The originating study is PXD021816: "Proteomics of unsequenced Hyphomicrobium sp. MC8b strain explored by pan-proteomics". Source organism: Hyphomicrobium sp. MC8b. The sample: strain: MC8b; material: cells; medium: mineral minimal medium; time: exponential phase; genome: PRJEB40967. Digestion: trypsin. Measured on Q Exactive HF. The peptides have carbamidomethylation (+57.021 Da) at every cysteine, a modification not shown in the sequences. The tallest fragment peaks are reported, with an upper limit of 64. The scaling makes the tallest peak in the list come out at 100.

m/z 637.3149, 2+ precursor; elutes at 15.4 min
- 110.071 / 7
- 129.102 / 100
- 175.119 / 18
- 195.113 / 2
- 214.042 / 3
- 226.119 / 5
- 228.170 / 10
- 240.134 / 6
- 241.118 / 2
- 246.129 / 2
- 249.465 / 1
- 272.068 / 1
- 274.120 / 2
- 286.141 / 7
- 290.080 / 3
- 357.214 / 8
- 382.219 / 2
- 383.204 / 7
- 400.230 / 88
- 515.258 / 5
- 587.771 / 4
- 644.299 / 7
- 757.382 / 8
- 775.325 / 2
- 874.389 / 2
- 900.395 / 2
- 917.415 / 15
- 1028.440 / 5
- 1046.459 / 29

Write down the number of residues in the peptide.
It contains 10 residues.

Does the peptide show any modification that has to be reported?
Modifications to report: none.

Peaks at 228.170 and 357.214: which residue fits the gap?
Peak-to-peak difference 129.044; matches glutamate (E), residue mass 129.043.

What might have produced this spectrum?
VKECLEDPQR
Conf.: firm, 99%

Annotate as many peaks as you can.
y1+ at 175.119, y3+ at 400.230, y4+ at 515.258, y5+ at 644.299, y6+ at 757.382, y7+ at 917.415, y8+ at 1046.459, b2+ at 228.170, b3+ at 357.214, y3-H2O+ at 382.219, y3-NH3+ at 383.204, y7-NH3+ at 900.395, y8-H2O+ at 1028.440, int. PQ at 226.119, int. CL-CO at 246.129, int. EC-H2O at 272.068, int. CL at 274.120, int. EC at 290.080

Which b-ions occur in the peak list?
b2 and b3.